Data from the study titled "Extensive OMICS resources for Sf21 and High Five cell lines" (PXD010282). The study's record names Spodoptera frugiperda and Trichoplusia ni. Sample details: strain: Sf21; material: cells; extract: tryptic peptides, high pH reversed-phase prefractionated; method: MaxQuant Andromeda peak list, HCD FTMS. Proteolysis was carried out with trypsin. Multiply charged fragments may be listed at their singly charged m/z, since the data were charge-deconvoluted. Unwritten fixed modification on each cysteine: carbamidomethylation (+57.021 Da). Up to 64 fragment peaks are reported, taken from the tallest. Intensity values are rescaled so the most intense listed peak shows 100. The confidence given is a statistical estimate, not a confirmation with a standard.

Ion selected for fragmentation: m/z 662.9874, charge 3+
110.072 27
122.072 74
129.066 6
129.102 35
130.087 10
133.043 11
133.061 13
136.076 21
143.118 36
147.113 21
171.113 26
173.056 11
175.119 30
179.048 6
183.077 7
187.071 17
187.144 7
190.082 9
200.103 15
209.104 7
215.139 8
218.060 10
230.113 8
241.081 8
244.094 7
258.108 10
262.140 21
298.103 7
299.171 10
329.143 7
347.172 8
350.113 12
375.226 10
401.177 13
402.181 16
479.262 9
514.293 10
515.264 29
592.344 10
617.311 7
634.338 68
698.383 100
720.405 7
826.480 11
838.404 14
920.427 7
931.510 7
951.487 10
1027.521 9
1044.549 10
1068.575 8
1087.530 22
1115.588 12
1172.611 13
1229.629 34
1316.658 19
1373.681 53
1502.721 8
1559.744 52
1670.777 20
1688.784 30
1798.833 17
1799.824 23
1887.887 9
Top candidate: VAQEGEGSGGAW[Dioxidation]KPSPLER 90%
Modified residues: dioxidation on W12; Calculated mass: 1985.9443 Da; Precursor error: -2.0 ppm; Explained intensity: 54%; Bond coverage: 14 of 18
Identified fragments:
698.38 → y6
1373.68 → y13
1559.74 → y15
143.12 → a2
1229.63 → y11
1688.78 → y16
175.12 → y1
515.26 → AW[Dioxidation]KP internal
171.11 → b2
1799.82 → y17-NH3
1670.78 → y16-H2O
1316.66 → y12
1798.83 → y17-H2O
187.07 → EG internal
200.10 → AQ internal
1172.61 → y10
1115.59 → y9
826.48 → y7
258.11 → QE internal
1044.55 → y8
299.17 → b3
1027.52 → y8-NH3
1887.89 → y18
230.11 → QE-CO internal
347.17 → W[Dioxidation]K internal
1502.72 → y14
244.09 → GEG internal
329.14 → AQE internal
129.07 → GA internal